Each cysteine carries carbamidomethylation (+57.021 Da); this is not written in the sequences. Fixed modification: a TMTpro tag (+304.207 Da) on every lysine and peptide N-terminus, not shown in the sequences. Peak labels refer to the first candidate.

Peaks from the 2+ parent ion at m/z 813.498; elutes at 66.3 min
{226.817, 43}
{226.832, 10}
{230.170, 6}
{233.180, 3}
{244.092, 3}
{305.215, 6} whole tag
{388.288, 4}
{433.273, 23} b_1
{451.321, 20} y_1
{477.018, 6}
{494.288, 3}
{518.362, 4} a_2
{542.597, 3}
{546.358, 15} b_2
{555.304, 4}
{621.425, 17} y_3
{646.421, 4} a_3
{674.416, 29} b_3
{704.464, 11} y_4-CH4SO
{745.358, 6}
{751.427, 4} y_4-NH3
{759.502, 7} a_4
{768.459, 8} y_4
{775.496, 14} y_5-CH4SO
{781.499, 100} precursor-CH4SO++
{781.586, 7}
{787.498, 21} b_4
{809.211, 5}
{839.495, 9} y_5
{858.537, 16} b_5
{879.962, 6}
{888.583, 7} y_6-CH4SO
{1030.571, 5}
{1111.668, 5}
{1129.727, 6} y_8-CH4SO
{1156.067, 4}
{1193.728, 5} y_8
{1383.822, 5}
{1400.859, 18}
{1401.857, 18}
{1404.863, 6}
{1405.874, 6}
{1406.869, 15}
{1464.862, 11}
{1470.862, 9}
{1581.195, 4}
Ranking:
1. QLQIAM[Oxidation]GLK 0.99
Matched intensity: 60%
Bonds covered: 7 of 8
Order not shown by the fragments: G7-L8

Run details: Digestion of the proteins employed trypsin. MS/MS acquired on Orbitrap Fusion Lumos.